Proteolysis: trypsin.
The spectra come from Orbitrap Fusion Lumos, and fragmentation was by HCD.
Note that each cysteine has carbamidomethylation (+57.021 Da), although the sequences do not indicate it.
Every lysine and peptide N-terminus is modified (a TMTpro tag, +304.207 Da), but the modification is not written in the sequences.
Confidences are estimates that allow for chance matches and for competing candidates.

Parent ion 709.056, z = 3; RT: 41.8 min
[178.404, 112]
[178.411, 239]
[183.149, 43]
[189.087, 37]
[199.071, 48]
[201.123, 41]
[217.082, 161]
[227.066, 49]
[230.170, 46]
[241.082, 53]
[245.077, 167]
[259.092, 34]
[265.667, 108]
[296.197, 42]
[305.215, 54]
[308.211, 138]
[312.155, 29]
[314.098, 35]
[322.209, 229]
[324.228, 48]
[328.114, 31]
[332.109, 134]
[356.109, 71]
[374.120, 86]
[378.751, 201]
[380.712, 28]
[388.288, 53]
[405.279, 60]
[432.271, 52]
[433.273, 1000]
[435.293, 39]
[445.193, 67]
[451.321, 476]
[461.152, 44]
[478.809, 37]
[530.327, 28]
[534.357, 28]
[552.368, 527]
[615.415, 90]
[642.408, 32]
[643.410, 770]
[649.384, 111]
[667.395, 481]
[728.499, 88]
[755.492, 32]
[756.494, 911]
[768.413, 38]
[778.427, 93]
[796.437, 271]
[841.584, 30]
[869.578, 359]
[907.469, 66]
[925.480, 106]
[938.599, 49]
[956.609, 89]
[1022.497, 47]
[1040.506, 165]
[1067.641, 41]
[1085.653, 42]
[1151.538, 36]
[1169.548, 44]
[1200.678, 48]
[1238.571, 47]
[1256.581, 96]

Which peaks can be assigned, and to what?
y_1 +K = 451.321; y_2 +T = 552.368; y_3 +D = 667.395; y_4 +E = 796.437; y_5 +E = 925.480; y_6 +D = 1040.506; y_7 +E = 1169.548; y_8 +S = 1256.581; b_1 +Q = 433.273; b_2 +P = 530.327; b_3 +L = 643.410; b_4 +L = 756.494; b_5 +L = 869.578; b_6 +S = 956.609; b_7 +E = 1085.653; b_8 +D = 1200.678; y_2-H2O = 534.357; y_3-H2O = 649.384; y_4-H2O = 778.427; y_5-H2O = 907.469; y_6-H2O = 1022.497; y_7-H2O = 1151.538; y_8-H2O = 1238.571; b_6-H2O = 938.599; b_7-H2O = 1067.641; a_1 = 405.279; a_3 = 615.415; a_4 = 728.499; a_5 = 841.584; internal-SE-CO = 189.087; internal-SE-H2O = 199.071; internal-LS = 201.123; internal-SE = 217.082; internal-ED-H2O = 227.066; internal-EE-H2O = 241.082; internal-ED = 245.077; internal-EE = 259.092; internal-SED-H2O = 314.098; internal-PLL = 324.228; internal-SED = 332.109; internal-EDE-H2O = 356.109; internal-EDE = 374.120; internal-LSED = 445.193; internal-SEDE = 461.152; intact tag = 305.215

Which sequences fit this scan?
QPLLLSEDEEDTK
Posterior probability: 99%
Runners-up: none in contention

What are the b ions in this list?
b1, b2, b3, b4, b5, b6, b7 and b8.

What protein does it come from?
Eukaryotic translation initiation factor 3 subunit C-like protein (EIF3CL, B5ME19), residues 34 to 46; the same sequence is also encoded elsewhere (other genes: 1).

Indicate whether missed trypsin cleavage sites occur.
Missed sites: 0.

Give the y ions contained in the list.
y1, y2, y3, y4, y5, y6, y7 and y8.